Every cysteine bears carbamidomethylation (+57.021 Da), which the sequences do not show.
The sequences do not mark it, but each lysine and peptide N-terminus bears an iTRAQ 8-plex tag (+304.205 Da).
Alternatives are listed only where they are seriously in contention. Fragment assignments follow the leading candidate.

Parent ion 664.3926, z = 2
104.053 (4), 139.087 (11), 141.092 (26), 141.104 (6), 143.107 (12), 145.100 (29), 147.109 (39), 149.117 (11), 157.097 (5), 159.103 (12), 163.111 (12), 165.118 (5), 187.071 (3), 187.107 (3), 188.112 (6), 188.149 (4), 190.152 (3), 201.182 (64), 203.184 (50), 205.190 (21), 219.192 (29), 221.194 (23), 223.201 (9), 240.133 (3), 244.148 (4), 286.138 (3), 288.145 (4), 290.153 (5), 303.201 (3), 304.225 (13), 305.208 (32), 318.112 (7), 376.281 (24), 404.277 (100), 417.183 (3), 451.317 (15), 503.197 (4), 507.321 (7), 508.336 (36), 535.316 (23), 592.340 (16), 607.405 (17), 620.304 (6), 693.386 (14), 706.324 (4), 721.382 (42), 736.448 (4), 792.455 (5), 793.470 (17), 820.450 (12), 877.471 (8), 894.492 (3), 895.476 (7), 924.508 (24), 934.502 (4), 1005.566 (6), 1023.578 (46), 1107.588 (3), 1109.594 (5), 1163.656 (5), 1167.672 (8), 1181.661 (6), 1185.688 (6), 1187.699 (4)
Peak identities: 451.317 y1, 508.336 y2, 607.405 y3, 736.448 y4, 793.470 y5, 924.508 y6, 404.277 b1, 535.316 b2, 592.340 b3, 721.382 b4, 820.450 b5, 877.471 b6, 376.281 a1, 507.321 a2, 693.386 a4, 792.455 a5, 286.138 internal-GEV, 318.112 internal-MGE, 104.053 immonium M, 305.208 tag ion
Candidate: VMGEVGK, 0.99
PTMs: only the fixed ones; Intensity explained: 43%; Cleavages seen: 6 of 6; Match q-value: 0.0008

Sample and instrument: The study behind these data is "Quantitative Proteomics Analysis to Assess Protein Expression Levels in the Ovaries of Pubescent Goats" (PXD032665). The sample under study is from Capra hircus. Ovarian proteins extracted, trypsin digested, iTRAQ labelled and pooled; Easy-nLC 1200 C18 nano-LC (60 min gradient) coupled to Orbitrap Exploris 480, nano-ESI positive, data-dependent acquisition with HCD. Recorded for this sample: strain: Anhui white goat; material: ovary; itraq mix: prepubertal and pubertal ovaries. The enzyme used for digestion was trypsin.